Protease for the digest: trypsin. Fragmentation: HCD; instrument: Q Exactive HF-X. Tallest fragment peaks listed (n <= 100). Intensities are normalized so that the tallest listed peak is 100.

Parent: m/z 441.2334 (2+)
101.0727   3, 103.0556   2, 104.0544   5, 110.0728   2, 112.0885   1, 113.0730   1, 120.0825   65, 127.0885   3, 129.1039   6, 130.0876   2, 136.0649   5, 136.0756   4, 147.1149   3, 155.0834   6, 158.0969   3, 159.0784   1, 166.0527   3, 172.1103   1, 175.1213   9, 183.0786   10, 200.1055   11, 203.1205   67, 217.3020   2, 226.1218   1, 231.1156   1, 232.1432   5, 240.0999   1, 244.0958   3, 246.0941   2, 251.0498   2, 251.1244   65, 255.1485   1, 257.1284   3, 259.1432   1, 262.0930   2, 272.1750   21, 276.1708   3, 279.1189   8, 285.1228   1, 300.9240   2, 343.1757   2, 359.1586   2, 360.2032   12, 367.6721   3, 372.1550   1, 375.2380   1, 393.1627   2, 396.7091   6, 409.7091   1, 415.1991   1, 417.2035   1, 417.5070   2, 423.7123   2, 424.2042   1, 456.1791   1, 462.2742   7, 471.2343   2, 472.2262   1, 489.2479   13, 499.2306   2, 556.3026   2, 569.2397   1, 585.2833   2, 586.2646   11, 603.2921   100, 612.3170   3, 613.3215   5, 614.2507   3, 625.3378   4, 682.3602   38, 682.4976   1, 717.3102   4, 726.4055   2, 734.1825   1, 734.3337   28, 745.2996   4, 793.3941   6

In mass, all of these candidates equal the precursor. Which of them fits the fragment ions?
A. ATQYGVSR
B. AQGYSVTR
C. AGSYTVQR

Option B.

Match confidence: 99%
Fragment assignments: {"101.0727": "Imm-Q", "112.0885": "Imm-R-NH3", "136.0756": "Imm-Y", "158.0969": "y(1)-NH3", "172.1103": "a(2)", "175.1213": "y(1)", "183.0786": "b(2)-NH3", "200.1055": "b(2)", "240.0999": "b(3)-NH3", "257.1284": "b(3)", "259.1432": "y(2)-NH3", "276.1708": "y(2)", "375.2380": "y(3)", "396.7091": "y(7)-H2O 2+", "462.2742": "y(4)", "625.3378": "y(5)", "682.3602": "y(6)", "793.3941": "y(7)-NH3"}
Another precursor seems to contribute: FMNEQGR [z=2] - y(2) 232.1432, b(2) 279.1189, y(3) 360.2032, b(3) 393.1627, y(4) 489.2479, y(5) 603.2921, y(6) 734.3337